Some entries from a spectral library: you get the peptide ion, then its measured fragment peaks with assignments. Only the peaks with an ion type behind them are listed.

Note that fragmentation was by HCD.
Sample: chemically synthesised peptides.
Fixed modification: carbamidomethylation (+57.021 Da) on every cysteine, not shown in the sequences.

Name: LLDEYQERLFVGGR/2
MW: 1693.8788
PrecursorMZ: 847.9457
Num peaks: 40
112.085 17 imm R-17
158.091 21 y1-17
175.119 61 y1
199.180 86 a2
215.114 12 y2-17
227.174 28 b2
245.075 24 int. DE
272.135 49 y3-17
289.161 75 y3
342.200 37 b3
371.202 21 y4-17
388.232 46 y4
402.746 51 y7^2
471.246 32 b4
521.222 15 int. LDEY
535.300 59 y5
604.315 12 y10-17^2
612.827 232 y10^2
648.378 54 y6
668.344 33 y11-18^2
677.349 999 y11^2
726.351 25 y12-17^2
734.865 82 y12^2
787.458 31 y7-17
791.407 20 y13^2
804.485 72 y7
838.943 126 p-18^2
839.437 320 p-17^2
891.414 33 b7
916.503 55 y8-17
1044.545 56 y9-17
1047.508 34 b8
1160.588 18 b9
1207.624 30 y10-17
1307.658 34 b10
1336.671 19 y11-17
1406.718 43 b11
1451.701 51 y12-17
1520.781 28 b13
1521.790 31 b13 iso1
Reliability: 0.99

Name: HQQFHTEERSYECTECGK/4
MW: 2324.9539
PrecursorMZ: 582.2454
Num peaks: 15
110.071 46 imm H
129.101 43 y1-18
147.111 22 y1
339.661 66 b5^2
364.161 29 y3
524.892 26 b12^3
541.244 38 b4
577.743 911 p-18^4
577.993 999 p-17^4
654.932 36 b15^3
687.619 42 y16^3
708.289 22 b16^3
730.302 76 y17^3
774.301 26 y12^2
824.833 166 y13^2
Reliability: 0.98